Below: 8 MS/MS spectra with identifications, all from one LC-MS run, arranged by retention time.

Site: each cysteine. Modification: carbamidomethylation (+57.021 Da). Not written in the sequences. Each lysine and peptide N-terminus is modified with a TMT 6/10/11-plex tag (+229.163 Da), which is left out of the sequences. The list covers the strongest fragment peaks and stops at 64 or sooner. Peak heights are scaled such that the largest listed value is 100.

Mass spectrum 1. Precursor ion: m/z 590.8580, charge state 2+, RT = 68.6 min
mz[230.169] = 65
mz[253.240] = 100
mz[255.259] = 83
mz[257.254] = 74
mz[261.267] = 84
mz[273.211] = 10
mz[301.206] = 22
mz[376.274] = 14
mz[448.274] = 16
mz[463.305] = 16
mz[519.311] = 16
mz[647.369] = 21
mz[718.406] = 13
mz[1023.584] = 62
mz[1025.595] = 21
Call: AFAQASK
How sure: confident
Interpreted peaks: 230.169: tag ion, 273.211: a1, 301.206: b1, 376.274: y1, 448.274: b2, 463.305: y2, 519.311: b3, 647.369: b4, 718.406: b5

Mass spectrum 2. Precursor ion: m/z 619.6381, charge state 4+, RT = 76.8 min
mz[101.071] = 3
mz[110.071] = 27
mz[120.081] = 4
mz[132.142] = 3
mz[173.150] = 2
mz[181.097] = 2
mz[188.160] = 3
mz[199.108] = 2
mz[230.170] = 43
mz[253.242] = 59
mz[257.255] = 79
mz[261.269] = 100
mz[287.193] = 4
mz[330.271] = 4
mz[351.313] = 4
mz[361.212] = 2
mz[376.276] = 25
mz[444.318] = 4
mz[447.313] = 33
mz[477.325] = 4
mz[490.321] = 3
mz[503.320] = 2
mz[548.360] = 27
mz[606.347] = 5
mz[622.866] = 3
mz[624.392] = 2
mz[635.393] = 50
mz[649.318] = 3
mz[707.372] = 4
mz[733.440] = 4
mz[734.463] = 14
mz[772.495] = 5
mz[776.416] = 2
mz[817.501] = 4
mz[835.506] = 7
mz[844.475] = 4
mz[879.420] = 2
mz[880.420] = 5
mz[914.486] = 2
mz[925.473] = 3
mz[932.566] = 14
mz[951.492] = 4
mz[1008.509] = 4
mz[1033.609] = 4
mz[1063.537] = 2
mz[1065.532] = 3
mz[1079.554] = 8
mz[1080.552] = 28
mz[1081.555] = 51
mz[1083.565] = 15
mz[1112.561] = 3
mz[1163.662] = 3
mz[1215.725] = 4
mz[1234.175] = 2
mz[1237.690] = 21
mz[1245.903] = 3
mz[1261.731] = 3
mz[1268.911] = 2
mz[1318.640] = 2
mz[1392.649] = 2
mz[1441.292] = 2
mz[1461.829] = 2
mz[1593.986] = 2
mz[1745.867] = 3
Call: GKVNKVETPTVSTAK
How sure: confident
Interpreted peaks: 230.170: tag ion, 287.193: b1, 376.276: y1, 447.313: y2, 548.360: y3, 635.393: y4, 734.463: y5, 772.495: b8^2, 817.501: y6-H2O, 835.506: y6, 932.566: y7, 1033.609: y8, 1261.731: y10

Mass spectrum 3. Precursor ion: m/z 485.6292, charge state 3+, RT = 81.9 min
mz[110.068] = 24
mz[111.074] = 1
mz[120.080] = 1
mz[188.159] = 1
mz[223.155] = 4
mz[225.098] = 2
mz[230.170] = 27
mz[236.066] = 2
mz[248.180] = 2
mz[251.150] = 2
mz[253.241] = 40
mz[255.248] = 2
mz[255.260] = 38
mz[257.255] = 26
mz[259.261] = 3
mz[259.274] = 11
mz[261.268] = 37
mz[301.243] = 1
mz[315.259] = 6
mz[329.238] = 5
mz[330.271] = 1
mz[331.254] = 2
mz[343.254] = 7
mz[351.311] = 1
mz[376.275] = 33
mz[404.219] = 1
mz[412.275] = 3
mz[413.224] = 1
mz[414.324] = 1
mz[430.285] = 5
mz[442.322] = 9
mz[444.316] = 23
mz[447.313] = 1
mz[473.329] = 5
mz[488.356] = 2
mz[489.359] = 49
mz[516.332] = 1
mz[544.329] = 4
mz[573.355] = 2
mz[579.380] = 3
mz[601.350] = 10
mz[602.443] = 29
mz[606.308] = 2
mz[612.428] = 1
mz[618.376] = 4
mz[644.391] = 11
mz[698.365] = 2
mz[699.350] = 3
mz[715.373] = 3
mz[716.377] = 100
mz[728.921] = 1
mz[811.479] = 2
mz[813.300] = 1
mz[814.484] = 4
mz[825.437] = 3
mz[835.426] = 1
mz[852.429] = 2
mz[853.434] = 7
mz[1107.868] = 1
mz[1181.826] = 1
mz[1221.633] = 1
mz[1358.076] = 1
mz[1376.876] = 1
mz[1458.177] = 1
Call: LSNGDHLIK
How sure: confident
Interpreted peaks: 223.155: int(HL-CO), 230.170: tag ion, 251.150: int(HL), 315.259: a1, 343.254: b1, 376.275: y1, 412.275: b2-H2O, 430.285: b2, 489.359: y2, 516.332: a3, 544.329: b3, 573.355: a4, 601.350: b4, 602.443: y3, 698.365: b5-H2O, 699.350: b5-NH3, 716.377: b5, 825.437: a6, 835.426: b6-H2O, 853.434: b6

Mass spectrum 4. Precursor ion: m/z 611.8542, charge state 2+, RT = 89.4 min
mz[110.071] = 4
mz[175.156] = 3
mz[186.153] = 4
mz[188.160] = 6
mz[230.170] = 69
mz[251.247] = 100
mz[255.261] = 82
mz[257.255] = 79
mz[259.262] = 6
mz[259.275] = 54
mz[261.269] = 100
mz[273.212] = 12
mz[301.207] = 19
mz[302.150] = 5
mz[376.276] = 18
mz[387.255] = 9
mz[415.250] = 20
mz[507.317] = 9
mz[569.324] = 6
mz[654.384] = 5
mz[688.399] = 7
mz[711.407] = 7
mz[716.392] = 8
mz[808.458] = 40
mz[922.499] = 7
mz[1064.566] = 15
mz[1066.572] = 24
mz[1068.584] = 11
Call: ANPGFMK
How sure: confident
Interpreted peaks: 230.170: tag ion, 273.212: a1, 301.207: b1, 302.150: int(PGF), 376.276: y1, 387.255: a2, 415.250: b2, 507.317: y2, 569.324: b4, 654.384: y3, 688.399: a5, 711.407: y4, 716.392: b5, 808.458: y5, 922.499: y6

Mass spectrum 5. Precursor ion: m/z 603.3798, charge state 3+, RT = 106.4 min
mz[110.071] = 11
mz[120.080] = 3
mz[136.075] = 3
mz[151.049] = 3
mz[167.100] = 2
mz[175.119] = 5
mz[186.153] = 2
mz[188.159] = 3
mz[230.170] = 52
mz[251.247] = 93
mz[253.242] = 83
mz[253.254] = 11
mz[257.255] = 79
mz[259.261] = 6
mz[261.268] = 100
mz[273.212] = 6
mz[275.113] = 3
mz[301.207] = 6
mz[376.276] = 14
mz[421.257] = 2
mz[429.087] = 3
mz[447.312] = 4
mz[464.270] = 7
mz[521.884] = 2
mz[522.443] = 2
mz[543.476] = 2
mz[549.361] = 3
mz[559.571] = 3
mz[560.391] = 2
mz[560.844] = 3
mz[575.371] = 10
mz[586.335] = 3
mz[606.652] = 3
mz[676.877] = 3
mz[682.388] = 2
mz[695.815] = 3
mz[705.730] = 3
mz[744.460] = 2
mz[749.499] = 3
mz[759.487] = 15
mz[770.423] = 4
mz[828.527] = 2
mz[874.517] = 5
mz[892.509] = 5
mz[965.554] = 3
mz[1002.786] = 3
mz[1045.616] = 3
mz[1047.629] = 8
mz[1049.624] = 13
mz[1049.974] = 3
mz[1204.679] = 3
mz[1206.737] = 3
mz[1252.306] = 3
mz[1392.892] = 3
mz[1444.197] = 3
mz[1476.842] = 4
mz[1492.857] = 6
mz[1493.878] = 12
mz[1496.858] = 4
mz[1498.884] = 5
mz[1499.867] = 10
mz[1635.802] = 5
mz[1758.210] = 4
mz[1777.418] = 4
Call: AYIKDAIQAK
How sure: probable
Interpreted peaks: 136.075: imm. Y, 230.170: tag ion, 273.212: a1, 301.207: b1, 376.276: y1, 447.312: y2, 464.270: b2, 549.361: a3, 560.844: b6^2, 575.371: y3, 759.487: y5, 874.517: y6

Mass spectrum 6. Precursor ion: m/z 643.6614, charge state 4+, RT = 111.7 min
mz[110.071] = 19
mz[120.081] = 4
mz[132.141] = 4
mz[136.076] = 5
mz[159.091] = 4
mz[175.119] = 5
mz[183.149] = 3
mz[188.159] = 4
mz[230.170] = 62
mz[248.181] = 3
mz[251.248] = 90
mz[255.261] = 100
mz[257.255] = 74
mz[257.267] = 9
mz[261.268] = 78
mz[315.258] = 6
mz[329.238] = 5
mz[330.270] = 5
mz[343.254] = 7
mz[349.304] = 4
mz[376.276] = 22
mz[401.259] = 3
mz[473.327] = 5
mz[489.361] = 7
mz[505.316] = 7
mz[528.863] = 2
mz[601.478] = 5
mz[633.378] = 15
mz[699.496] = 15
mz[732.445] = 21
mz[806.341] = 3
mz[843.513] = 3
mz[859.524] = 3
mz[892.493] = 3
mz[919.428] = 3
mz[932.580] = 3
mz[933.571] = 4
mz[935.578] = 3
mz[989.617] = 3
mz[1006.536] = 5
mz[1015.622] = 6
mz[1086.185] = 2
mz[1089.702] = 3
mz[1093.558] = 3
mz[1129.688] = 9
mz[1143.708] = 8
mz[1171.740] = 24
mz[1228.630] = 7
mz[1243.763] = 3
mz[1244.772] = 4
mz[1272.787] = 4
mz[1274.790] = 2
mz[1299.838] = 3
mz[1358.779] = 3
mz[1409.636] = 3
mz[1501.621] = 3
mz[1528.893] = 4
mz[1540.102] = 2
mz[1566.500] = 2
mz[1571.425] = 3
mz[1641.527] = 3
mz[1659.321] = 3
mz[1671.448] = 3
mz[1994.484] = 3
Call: VKVTGLDTPIKVQEK
How sure: probable
Interpreted peaks: 230.170: tag ion, 329.238: b1, 376.276: y1, 505.316: y2, 528.863: b6^2, 633.378: y3, 732.445: y4, 843.513: y11^2, 1089.702: y5, 1171.740: b7, 1272.787: b8, 1299.838: y7

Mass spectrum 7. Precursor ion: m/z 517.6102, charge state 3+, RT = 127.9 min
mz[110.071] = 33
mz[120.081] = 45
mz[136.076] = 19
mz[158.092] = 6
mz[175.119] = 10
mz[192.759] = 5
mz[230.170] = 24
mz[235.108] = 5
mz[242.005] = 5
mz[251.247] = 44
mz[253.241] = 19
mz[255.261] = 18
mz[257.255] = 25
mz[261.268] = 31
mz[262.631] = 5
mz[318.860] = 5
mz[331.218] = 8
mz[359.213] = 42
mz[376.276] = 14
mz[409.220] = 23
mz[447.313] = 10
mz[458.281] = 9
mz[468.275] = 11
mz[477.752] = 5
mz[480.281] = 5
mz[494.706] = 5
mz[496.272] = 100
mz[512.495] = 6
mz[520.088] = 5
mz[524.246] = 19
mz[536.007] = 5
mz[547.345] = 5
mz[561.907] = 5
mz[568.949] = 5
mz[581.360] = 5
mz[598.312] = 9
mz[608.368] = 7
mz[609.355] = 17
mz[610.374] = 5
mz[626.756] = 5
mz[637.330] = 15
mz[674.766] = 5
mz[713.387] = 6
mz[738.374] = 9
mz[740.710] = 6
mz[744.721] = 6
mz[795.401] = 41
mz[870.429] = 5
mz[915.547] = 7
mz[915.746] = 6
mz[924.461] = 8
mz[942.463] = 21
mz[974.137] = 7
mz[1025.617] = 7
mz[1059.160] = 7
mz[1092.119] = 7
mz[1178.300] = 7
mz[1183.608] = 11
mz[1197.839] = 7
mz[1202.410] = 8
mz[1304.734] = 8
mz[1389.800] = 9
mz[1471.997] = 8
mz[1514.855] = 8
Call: EHLFGTLDFSR
How sure: confident
Interpreted peaks: 110.071: imm. H, 120.081: imm. F, 158.092: y1-NH3, 175.119: y1, 230.170: tag ion, 235.108: int(FS), 331.218: a1, 359.213: b1, 409.220: y3, 468.275: a2, 496.272: b2, 524.246: y4, 581.360: a3, 609.355: b3, 637.330: y5, 738.374: y6, 795.401: y7, 924.461: y8-H2O, 942.463: y8

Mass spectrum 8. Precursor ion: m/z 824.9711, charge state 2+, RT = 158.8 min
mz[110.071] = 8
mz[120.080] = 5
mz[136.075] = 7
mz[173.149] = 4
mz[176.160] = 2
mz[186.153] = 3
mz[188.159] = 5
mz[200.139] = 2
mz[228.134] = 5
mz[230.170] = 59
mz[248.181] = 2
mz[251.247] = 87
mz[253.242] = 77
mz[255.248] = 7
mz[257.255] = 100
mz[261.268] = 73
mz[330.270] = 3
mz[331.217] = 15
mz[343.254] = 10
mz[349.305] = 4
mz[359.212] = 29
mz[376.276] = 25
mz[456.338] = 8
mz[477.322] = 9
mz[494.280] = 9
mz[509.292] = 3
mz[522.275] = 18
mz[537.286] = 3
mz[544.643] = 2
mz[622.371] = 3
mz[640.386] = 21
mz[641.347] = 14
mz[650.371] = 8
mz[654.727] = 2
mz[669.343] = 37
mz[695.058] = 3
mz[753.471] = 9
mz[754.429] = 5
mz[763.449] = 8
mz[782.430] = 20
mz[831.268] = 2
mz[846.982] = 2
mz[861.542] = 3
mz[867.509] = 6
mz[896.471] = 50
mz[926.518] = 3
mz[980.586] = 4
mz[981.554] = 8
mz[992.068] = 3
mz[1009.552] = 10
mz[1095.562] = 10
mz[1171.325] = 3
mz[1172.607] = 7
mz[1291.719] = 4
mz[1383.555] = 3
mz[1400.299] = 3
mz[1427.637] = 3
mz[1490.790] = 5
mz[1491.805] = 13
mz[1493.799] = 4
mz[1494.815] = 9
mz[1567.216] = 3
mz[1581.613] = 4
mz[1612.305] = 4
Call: EYFLNIYTK
How sure: confident
Interpreted peaks: 120.080: imm. F, 136.075: imm. Y, 230.170: tag ion, 331.217: a1, 359.212: b1, 376.276: y1, 477.322: y2, 494.280: a2, 522.275: b2, 622.371: y3-H2O, 640.386: y3, 641.347: a3, 669.343: b3, 753.471: y4, 754.429: a4, 782.430: b4, 867.509: y5, 896.471: b5, 981.554: a6, 1009.552: b6, 1172.607: b7

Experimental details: Species: Mytilus galloprovincialis. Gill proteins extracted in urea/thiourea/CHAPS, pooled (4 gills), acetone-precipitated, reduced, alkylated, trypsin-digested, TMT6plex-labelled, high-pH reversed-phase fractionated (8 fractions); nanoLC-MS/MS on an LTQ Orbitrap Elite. Conditions of this sample: run type: fraction series; material: gills; mixed conditions: control, solvent control (acetone) and TDCPP 10 µg/L at 7 and 28 days; extract: high pH reversed-phase peptide fraction; fraction: fraction 7. Peptides were produced with trypsin as the protease. The instrument was LTQ Orbitrap Elite.